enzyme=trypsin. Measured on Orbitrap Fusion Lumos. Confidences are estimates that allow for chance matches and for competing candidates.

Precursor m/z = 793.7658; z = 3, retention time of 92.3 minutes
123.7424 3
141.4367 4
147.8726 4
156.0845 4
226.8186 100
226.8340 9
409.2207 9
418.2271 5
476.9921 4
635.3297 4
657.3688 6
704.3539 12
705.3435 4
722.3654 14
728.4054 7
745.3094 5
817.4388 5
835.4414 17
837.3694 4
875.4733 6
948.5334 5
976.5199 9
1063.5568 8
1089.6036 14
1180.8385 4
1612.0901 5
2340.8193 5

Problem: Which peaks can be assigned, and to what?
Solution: {"657.3688": "y6", "728.4054": "y7 +A", "875.4733": "y8 +F", "976.5199": "y9 +T", "1089.6036": "y10 +I", "635.3297": "b3 +(+304.21)-DSQ", "722.3654": "b4 +S", "835.4414": "b5 +L", "948.5334": "b6 +L", "1063.5568": "b7 +D", "704.3539": "b4-H2O", "705.3435": "b4-NH3", "817.4388": "b5-H2O"}

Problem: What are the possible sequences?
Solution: (+304.21)-DSQSLLDQVITFANGPLTR (confidence 0.99)

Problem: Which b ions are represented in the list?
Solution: b3, b4, b5, b6 and b7.